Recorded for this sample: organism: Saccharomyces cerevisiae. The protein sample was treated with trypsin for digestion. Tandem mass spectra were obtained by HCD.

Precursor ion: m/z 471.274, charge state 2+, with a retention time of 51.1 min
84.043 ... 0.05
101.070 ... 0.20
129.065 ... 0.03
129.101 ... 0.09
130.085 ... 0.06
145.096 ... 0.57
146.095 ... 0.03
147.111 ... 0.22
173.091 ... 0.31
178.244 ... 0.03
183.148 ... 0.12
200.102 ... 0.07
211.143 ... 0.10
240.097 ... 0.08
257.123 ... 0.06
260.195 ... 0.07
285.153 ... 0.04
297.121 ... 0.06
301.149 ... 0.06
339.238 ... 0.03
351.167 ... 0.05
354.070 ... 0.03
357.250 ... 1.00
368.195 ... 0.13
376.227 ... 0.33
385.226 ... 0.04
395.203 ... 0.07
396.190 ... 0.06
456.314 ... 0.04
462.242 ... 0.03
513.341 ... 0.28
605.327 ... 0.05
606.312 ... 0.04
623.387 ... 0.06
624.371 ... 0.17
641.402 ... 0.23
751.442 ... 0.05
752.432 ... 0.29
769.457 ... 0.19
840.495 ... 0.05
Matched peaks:
| m/z | ion |
|---|---|
| 147.111 | y(1) +K |
| 260.195 | y(2) +I |
| 357.250 | y(3) +P |
| 456.314 | y(4) +V |
| 513.341 | y(5) +G |
| 641.402 | y(6) +Q |
| 769.457 | y(7) +Q |
| 385.226 | y(7)(2+) |
| 840.495 | y(8) +A |
| 173.091 | b(2) +TA |
| 301.149 | b(3) +Q |
| 129.101 | y(1)-18 |
| 130.085 | y(1)-17 |
| 339.238 | y(3)-18 |
| 624.371 | y(6)-17 |
| 752.432 | y(7)-17 |
| 145.096 | a(2) |
| 183.148 | int PI-28 |
| 200.102 | int AQ |
| 211.143 | int PI |
| 257.123 | int QQ |
| 285.153 | int QGV |
| 84.043 | Imm-Q-17 |
| 101.070 | Imm-Q |
Leading candidate: TAQQGVPIK
Conf.: 0.99
Modifications: none; Share of listed intensity explained: 80%; Measured neutral mass: 940.533 Da; Order taken from the database: none